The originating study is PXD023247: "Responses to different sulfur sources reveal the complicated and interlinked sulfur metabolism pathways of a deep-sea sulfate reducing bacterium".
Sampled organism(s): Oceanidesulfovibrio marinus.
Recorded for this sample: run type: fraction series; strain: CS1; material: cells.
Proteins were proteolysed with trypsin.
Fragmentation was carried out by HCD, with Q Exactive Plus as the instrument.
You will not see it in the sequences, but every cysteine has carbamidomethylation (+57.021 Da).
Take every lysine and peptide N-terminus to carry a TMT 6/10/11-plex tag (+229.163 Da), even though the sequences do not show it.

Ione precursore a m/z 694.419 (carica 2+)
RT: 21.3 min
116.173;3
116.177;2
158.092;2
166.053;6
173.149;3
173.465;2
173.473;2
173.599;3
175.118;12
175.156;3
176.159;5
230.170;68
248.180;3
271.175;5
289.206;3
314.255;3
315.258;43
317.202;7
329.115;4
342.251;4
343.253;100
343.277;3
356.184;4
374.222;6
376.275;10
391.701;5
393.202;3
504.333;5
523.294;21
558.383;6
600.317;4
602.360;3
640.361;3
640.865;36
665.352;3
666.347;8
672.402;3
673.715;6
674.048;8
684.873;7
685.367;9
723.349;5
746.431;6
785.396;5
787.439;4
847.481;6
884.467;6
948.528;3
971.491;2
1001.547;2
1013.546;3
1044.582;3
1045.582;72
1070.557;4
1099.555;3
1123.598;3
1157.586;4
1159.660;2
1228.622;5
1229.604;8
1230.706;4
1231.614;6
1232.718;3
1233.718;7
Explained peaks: y1 +K at 376.275 | y2 +Q at 504.333 | y5 +GGQ at 746.431 | y6 +T at 847.481 | y7 +T at 948.528 | y8 +P at 1045.582 | y8++ at 523.294 | b1 +I at 343.253 | a1 at 315.258 | tag ion at 230.170
Match: IPTTGGQQK
Certainty: 0.98
Alternatives: none in contention
Calculated monoisotopic mass: 1386.8237 Da | Bond coverage: 6 of 8 | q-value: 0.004 | Protein match: Menaquinol oxidoreductase (DQK91_17335, A0A6P1ZDW8) | Organism: Oceanidesulfovibrio marinus | Measured neutral mass: 1386.823 Da